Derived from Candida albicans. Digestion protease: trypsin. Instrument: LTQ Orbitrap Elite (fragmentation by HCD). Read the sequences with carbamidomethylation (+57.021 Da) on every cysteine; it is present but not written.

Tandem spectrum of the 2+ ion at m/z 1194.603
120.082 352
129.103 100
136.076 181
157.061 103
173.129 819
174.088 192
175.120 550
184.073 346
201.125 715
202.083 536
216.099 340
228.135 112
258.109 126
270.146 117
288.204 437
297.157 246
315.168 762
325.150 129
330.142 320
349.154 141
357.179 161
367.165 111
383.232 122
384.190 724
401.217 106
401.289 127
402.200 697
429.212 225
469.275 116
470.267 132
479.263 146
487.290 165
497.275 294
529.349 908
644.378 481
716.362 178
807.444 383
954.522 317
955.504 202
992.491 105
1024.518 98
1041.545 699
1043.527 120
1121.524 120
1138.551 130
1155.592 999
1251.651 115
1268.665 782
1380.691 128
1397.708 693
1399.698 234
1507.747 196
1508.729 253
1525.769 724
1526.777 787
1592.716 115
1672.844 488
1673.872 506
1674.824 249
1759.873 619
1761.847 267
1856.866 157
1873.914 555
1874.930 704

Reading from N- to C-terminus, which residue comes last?
R, that is, arginine.

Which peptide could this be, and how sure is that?
SINSLNSFQELNSFYDQILR [very high, 99%]

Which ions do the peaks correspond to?
175.120 -> y1; 288.204 -> y2; 401.289 -> y3; 529.349 -> y4; 644.378 -> y5; 807.444 -> y6; 954.522 -> y7; 1041.545 -> y8; 1155.592 -> y9; 1268.665 -> y10; 1397.708 -> y11; 1525.769 -> y12; 1672.844 -> y13; 1759.873 -> y14; 1873.914 -> y15; 201.125 -> b2; 315.168 -> b3; 402.200 -> b4; 716.362 -> b7; 1024.518 -> y8-NH3; 1138.551 -> y9-NH3; 1251.651 -> y10-NH3; 1380.691 -> y11-NH3; 1507.747 -> y12-H2O; 297.157 -> b3-H2O; 384.190 -> b4-H2O; 497.275 -> b5-H2O; 173.129 -> a2; 174.088 -> NS-CO internal; 184.073 -> NS-H2O internal; 202.083 -> NS internal; 228.135 -> IN internal; 258.109 -> QE internal; 349.154 -> NSF internal; 357.179 -> ELN internal; 429.212 -> NSLN internal; 470.267 -> DQIL internal; 120.082 -> Imm-F; 136.076 -> Imm-Y; 1526.777 -> y12 M+1; 1874.930 -> y15 M+1